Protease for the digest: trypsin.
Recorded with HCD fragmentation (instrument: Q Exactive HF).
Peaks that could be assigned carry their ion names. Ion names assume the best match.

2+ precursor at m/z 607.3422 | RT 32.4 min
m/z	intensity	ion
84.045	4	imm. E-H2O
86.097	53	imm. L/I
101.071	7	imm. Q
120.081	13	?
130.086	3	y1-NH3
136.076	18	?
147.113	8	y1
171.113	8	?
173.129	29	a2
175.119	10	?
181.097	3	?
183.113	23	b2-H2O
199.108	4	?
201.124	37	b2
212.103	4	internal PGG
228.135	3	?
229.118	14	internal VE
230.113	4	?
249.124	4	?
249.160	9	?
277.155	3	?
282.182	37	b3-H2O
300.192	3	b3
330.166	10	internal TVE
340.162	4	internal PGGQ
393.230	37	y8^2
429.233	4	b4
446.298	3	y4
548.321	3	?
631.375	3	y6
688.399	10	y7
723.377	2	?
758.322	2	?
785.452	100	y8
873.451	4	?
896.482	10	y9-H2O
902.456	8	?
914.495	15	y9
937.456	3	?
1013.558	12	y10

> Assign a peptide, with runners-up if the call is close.
VTVEPGGQISVK, 0.99

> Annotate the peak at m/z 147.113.
Peak m/z 147.113 -> y1: the last residue (K), charge 1+.

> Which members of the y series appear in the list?
y1, y4, y6, y7, y8, y9 and y10.